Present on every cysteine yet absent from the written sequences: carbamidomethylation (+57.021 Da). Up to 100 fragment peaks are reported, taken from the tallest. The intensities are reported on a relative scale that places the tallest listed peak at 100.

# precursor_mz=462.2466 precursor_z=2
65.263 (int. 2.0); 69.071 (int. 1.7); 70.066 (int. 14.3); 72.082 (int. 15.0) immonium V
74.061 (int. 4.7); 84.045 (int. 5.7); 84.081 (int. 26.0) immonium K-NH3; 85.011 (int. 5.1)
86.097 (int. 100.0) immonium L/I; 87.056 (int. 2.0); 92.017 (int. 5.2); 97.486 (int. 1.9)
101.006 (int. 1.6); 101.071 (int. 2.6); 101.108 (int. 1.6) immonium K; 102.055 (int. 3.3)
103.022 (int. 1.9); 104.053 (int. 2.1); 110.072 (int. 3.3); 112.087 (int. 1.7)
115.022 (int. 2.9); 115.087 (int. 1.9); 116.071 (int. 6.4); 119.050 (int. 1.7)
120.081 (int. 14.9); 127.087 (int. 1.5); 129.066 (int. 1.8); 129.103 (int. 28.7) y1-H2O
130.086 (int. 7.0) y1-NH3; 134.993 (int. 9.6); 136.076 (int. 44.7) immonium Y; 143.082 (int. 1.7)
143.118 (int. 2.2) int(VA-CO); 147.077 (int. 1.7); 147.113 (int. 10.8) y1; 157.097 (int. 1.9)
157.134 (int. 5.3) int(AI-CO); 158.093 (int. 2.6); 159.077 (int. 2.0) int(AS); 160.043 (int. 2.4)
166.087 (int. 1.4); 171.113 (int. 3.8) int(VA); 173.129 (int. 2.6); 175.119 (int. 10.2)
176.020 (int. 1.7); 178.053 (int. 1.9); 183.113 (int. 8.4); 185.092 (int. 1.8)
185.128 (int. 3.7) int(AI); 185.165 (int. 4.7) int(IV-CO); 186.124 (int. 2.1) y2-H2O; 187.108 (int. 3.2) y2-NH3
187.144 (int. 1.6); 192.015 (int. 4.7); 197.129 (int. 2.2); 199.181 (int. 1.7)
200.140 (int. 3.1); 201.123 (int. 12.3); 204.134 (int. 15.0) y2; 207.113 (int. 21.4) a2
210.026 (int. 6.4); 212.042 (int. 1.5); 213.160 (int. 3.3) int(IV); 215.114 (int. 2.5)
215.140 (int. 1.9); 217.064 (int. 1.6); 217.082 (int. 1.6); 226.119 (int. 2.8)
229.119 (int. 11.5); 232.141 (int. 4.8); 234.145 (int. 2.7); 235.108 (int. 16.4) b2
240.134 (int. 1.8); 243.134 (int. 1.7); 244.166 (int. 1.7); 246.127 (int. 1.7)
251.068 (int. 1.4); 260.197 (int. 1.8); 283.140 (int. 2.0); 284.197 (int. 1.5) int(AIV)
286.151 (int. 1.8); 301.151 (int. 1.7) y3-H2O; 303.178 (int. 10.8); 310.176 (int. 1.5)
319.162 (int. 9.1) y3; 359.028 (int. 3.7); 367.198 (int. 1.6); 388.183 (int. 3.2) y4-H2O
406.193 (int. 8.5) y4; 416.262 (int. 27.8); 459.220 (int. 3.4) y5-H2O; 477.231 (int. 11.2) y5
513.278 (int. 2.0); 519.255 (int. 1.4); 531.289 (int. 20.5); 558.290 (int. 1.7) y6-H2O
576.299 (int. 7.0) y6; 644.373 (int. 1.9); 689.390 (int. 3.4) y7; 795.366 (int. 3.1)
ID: YAIVASDGK (confidence 0.99)
Chemical formula: C41H66N10O14
Calculated mass: 922.4760 Da
Mass error: +2.9 ppm
Observed mass: 922.479 Da
Order not shown by the fragments: Y1-A2

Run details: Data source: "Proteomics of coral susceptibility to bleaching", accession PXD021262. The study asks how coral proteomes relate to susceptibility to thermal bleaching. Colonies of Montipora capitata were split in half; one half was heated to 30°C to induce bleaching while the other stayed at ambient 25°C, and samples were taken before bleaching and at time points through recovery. Sample conditions: organism: Montipora capitata; material: coral tissue and skeletal matrix. Digestion was done with trypsin. Mass spectrometer Q Exactive, fragmentation HCD.